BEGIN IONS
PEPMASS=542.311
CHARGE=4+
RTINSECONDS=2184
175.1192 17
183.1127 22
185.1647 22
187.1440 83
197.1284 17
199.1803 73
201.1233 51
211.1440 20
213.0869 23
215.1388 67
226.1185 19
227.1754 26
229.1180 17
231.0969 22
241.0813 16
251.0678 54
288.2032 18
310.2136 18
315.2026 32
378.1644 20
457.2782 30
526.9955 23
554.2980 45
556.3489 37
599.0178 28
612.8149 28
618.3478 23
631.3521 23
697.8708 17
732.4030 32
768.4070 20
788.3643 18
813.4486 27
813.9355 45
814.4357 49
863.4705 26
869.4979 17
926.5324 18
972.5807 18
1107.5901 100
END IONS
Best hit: LLTLVYDIKPELHQNLRT, 90%
Monoisotopic mass: 2165.2208 Da | Explained intensity: 40% | Backbone bonds with an ion: 8 of 17 | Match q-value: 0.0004 | Precursor neutral mass: 2165.215 Da
Peak assignments: 199.18 a2, 227.18 b2, 310.21 b3-H2O, 378.16 int. VYD, 554.30 y9(2+), 618.35 y10(2+), 631.35 y5, 732.40 y12(2+), 768.41 y6, 813.94 y13(2+), 814.44 y13(2+)+i, 863.47 y14(2+), 1107.59 y9

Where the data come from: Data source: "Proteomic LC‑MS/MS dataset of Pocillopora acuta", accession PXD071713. The sample was prepared from Pocillopora acuta. Conditions of this sample: material: whole larvae (pool of 10); time: planula larva. Digestion protease: trypsin. MS2 spectra: HCD, acquired on Q Exactive HF.